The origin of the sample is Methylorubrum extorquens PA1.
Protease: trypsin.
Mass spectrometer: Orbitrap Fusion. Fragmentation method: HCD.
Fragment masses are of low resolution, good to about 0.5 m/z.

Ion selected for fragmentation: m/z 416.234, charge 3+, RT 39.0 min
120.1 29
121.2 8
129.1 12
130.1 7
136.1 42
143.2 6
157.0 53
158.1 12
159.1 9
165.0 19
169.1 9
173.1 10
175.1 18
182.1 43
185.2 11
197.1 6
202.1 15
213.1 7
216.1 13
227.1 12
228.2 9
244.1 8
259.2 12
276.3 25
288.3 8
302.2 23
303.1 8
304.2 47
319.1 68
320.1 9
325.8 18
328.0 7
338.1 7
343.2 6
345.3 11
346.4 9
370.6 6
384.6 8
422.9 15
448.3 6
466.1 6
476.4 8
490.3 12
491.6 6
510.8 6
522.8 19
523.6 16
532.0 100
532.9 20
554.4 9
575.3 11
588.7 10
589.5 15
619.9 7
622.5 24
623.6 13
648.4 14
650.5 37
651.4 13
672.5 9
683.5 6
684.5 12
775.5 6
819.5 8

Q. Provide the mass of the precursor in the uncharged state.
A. First m/z − 1.00728, then × 3: 1245.680 Da.

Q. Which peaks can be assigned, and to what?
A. immonium F (120.1); a2 or y1-H2O (157.0); y3^2 (173.1); y1 (175.1); b2 (185.2); a3 (244.1); y3 (345.3); y9^2 (532.0); y5 or b5 (575.3); y10^2 (588.7); b6 or y6 (672.5); y7 (819.5)

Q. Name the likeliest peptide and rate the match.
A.
- AISRFPTEGLR | 0.99

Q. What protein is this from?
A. Beta-ketoacyl-ACP synthase (KEC54_26085, A0AAX3WGY1), residues 49 to 59 (not unique: other genes encoding it, 1).

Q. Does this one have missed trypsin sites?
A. 1 (after R4).